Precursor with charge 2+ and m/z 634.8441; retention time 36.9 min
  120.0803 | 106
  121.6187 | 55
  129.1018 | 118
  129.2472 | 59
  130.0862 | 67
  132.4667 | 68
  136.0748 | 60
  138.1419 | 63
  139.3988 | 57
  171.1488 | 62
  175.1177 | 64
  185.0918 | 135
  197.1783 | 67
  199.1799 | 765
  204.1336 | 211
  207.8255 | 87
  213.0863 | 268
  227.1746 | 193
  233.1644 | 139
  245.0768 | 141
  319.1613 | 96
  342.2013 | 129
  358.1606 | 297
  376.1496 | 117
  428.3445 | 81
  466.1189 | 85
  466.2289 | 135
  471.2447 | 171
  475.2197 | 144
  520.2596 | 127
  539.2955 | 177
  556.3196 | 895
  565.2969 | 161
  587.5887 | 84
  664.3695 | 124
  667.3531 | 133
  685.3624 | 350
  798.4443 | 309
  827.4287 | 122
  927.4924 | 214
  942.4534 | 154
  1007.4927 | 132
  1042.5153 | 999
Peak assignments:
y1 175.12
y5 556.32
y6 685.36
y7 798.44
y8 927.49
y9 1042.52
b2 227.17
b3 342.20
b4 471.24
y5-NH3 539.30
y6-H2O 667.35
a2 199.18
internal-DE 245.08
internal-IDE 358.16
Suggested sequence: IIDELEPGNLR - 99%
Mods: none | Molecular formula: C55H93N15O19 | Monoisotopic mass: 1267.6772 Da | Precursor mass error: -2.8 ppm | Backbone bonds with an ion: 6 of 10 | Protein's organism: Flavobacterium johnsoniae | Measured neutral mass: 1267.674 Da

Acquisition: The sample was sourced from Flavobacterium johnsoniae UW101. Sample details: strain: UW101; extract: SDS-PAGE gel bands, trypsin digest. Protein cleavage by trypsin. Instrument for these spectra: Orbitrap Fusion Lumos.